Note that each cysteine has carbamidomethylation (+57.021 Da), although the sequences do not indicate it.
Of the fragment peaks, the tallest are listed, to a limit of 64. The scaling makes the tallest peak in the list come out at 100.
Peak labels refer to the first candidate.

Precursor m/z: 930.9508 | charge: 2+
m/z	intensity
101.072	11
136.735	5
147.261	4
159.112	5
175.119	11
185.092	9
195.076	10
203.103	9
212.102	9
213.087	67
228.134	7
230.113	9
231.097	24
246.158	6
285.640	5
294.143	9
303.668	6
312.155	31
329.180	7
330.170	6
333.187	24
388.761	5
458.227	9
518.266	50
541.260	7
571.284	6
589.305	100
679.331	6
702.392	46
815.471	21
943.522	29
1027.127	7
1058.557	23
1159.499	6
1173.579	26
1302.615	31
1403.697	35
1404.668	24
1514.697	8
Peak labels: imm Q at 101.072, y1+ at 175.119, a2+ at 203.103, QT-H2O internal at 212.102, b2-H2O+ at 213.087, VQ internal at 228.134, QT internal at 230.113, b2+ at 231.097, y2+ at 246.158, b3-H2O+ at 312.155, VQT internal at 329.180, b3+ at 330.170, y3+ at 333.187, b4+ at 458.227, y5+ at 518.266, b5-H2O+ at 541.260, y6-H2O+ at 571.284, y6+ at 589.305, y7+ at 702.392, y8+ at 815.471, y9+ at 943.522, y10+ at 1058.557, b10+ at 1159.499, y11+ at 1173.579, y12+ at 1302.615, y13+ at 1403.697, y14-NH3+ at 1514.697
Peptide call: (+42.01)-TSVQTEDDQLIAGQSAR
Estimated probability: 85%
Other possibilities: none of these (15%)
Chemical formula: C75H125N23O32
Calculated mass: 1859.8861 Da
Intensity explained: 87%
Cleavages seen: 14 of 16
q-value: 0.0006
Order taken from the database: T1-S2, G13-Q14

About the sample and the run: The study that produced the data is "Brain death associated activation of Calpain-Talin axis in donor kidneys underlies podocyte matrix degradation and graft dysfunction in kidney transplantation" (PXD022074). Species sampled: Homo sapiens. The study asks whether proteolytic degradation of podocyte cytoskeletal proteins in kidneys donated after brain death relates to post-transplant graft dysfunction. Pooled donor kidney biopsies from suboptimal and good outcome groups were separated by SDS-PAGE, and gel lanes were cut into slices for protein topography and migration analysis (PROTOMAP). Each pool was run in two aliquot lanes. The sample: run type: fraction series; material: kidney cortex biopsy, pooled; fraction: gel slice 08. Protease: trypsin. The data come from Q Exactive HF.